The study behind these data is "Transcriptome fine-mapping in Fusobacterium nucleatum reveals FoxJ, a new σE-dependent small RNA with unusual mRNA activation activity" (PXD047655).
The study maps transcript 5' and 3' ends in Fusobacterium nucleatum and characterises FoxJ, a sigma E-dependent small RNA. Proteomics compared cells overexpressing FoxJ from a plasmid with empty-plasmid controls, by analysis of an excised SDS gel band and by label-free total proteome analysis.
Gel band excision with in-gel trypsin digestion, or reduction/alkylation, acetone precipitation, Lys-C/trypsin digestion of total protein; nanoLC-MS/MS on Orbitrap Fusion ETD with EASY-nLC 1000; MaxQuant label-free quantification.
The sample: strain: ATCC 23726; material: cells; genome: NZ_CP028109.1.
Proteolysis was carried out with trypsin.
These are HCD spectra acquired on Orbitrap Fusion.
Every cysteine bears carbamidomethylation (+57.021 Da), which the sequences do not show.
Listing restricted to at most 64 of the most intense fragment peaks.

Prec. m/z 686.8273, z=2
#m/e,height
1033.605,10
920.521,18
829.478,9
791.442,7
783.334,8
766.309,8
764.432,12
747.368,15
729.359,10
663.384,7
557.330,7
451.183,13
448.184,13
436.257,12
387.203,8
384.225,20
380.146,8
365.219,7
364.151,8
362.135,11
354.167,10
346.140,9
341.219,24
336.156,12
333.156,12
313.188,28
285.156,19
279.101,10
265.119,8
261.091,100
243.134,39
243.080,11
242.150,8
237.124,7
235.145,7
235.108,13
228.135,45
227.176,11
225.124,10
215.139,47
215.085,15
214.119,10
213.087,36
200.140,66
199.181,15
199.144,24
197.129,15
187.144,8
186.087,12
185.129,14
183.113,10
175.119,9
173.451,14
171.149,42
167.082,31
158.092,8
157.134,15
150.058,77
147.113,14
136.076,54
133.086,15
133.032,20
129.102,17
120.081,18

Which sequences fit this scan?
VVNAFDTYALEM (confident)

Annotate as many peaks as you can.
120.081 Imm-F, 136.076 Imm-Y, 150.058 y1, 171.149 a2, 199.144 b2, 261.091 y2-H2O, 279.101 y2, 285.156 int. VNA, 313.188 b3, 333.156 int. NAF, 336.156 int. TYA, 346.140 int. FDT-H2O, 362.135 int. DTY-H2O, 364.151 int. FDT, 380.146 int. DTY, 384.225 b4, 448.184 int. NAFD, 451.183 int. DTYA, 729.359 b7-H2O, 747.368 b7

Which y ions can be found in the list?
y1 and y2.